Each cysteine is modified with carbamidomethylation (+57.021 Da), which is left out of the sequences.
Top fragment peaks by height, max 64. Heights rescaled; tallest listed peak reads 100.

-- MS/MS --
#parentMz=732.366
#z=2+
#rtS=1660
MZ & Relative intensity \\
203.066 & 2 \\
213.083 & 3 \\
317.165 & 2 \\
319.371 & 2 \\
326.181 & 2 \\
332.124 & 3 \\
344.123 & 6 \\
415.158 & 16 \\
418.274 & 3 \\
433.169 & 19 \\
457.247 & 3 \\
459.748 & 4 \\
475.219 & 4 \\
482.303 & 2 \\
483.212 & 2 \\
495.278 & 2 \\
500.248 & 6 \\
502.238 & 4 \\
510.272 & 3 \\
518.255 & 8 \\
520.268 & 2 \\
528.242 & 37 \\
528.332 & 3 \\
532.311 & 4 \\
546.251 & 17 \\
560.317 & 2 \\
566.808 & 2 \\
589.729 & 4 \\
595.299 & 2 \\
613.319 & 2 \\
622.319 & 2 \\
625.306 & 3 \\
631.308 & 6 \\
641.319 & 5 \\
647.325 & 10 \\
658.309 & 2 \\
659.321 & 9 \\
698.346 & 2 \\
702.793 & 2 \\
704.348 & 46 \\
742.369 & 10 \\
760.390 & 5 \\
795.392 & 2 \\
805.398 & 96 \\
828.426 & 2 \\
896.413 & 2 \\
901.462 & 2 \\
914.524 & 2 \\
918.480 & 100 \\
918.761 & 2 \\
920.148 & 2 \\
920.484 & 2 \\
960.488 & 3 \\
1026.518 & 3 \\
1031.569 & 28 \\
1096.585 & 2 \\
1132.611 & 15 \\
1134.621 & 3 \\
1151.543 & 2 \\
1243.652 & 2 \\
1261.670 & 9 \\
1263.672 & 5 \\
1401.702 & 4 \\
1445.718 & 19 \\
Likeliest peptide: AMETILTGDNISAK
Certainty: 0.99
Not ruled out: none
Modifications: none
Theoretical neutral mass: 1462.7337 Da
Cleavages seen: 9 of 13
Measured neutral mass: 1462.717 Da
Stretches of unproven order: A1-M2, I11-K14
Peak labels: 918.480 y_9, 805.398 y_8, 704.348 y_7, 528.242 b_5-H2O, 1031.569 y_10, 433.169 b_4, 546.251 b_5, 415.158 b_4-H2O, 1132.611 y_11, 742.369 b_7-H2O, 647.325 y_6, 1261.670 y_12, 760.390 b_7, 641.319 b_6-H2O, 459.748 y_9++, 475.219 int. METI, 532.311 y_5, 332.124 b_3, 418.274 y_4, 1243.652 y_12-H2O, 901.462 y_9-NH3, 622.319 y_12-H2O++, 566.808 y_11++

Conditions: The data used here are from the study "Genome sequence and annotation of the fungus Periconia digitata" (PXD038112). Sample organism: Periconia digitata. Sample conditions: strain: Y3 (CNCM I-4278); material: mycelium. enzyme=trypsin. What were the spectra measured on? timsTOF Pro.